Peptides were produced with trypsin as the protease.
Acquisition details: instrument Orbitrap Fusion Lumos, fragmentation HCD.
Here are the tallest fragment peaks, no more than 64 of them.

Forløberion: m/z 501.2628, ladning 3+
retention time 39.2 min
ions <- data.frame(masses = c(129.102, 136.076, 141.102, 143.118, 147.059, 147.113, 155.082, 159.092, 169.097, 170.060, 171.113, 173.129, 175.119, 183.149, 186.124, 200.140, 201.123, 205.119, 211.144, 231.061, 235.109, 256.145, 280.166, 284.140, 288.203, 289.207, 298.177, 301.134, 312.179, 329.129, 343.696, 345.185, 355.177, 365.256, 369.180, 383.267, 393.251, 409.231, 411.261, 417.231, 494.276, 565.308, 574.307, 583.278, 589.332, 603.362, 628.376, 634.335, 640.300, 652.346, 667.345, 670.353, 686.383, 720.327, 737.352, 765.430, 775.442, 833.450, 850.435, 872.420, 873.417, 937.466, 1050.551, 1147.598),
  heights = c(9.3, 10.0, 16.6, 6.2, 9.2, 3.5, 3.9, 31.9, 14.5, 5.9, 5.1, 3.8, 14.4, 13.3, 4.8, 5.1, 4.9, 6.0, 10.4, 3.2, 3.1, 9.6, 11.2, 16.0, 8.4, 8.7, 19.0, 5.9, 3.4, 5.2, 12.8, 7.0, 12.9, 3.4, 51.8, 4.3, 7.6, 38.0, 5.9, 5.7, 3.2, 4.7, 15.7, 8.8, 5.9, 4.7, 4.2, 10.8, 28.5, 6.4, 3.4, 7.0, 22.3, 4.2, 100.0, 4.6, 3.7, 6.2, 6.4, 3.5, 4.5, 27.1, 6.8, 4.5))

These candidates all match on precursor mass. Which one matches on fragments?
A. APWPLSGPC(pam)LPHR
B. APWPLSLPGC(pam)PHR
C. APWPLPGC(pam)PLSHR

Candidate B: APWPLSLPGC(pam)PHR. Per candidate, the matched b and y ions number 14 for A, 18 for B and 10 for C.

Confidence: 0.90
Fragment annotation:
  141.102 a2
  155.082 internal-PG
  159.092 imm(W)
  169.097 b2
  173.129 internal-LS-CO
  175.119 y1
  183.149 internal-PL-CO
  201.123 internal-LS
  205.119 y3 2+
  211.144 internal-PL
  256.145 internal-PW-CO
  280.166 internal-PLS-H2O
  284.140 internal-PW
  298.177 internal-PLS
  312.179 y2
  329.129 internal-PGC(pam)
  355.177 b3
  369.180 y6 2+
  409.231 y3
  411.261 internal-PLSL
  494.276 internal-PWPL
  574.307 y10 2+
  583.278 y4
  634.335 b6-H2O
  640.300 y5
  652.346 b6
  667.345 y11 2+
  720.327 y6-NH3
  737.352 y6
  765.430 b7
  850.435 y7
  937.466 y8
  1050.551 y9
  1147.598 y10